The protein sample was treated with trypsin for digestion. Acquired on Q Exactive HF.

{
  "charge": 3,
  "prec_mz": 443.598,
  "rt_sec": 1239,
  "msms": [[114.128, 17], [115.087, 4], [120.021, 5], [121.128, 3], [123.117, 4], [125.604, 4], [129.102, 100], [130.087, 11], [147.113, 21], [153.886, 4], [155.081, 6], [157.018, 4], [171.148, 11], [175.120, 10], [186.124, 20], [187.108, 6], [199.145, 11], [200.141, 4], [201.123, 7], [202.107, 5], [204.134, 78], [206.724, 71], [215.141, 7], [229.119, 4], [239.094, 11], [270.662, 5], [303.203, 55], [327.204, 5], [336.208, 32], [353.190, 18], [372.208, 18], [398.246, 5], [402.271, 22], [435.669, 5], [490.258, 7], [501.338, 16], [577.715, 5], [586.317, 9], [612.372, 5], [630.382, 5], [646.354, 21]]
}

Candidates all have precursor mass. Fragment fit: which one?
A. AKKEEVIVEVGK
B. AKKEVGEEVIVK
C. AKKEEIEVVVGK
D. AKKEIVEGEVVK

The answer is C.

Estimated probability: 99%
Fragment ions: {"129.102": "y1-H2O", "130.087": "y1-NH3", "147.113": "y1", "186.124": "y2-H2O", "187.108": "y2-NH3", "200.141": "b2", "204.134": "y2", "303.203": "y3", "402.271": "y4", "501.338": "y5", "586.317": "b5", "612.372": "y6-H2O", "630.382": "y6"}